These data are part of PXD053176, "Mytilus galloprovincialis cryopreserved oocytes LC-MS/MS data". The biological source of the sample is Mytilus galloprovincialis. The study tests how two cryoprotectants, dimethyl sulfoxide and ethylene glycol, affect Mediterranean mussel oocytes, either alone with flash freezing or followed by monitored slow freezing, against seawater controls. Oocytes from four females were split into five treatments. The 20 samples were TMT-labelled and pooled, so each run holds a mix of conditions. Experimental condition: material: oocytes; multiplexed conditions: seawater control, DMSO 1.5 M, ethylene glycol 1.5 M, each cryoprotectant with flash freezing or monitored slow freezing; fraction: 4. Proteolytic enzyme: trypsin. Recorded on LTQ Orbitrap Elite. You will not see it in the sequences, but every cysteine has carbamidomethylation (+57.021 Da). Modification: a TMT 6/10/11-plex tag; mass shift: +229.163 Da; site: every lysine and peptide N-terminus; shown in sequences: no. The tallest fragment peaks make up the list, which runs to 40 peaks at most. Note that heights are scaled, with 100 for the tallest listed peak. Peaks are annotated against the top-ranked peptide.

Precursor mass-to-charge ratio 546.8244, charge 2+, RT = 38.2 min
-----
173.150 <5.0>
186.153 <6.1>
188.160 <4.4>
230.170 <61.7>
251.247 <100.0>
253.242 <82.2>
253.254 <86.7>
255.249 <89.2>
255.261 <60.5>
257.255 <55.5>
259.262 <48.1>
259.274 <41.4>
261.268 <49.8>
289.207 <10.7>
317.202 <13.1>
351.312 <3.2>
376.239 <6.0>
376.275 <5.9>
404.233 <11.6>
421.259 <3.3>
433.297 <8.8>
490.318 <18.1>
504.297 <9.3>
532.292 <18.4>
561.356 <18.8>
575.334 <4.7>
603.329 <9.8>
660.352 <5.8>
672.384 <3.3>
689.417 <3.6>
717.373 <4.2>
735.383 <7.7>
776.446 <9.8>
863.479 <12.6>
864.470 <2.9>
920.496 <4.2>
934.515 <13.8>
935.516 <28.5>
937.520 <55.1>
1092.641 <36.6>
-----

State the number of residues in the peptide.
A total of 7 residues.

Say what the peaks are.
230.17 is tag ion, 1092.64 is p, 561.36 is y4, 532.29 is b3, 490.32 is y3, 317.20 is b1, 404.23 is b2, 289.21 is a1, 603.33 is b4, 776.45 is y6, 504.30 is a3, 433.30 is y2, 376.24 is a2, 376.28 is y1, 660.35 is b5, 575.33 is a4, 717.37 is b6, 689.42 is y5, 672.38 is y5-NH3

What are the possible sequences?
SSQAGGK [0.99]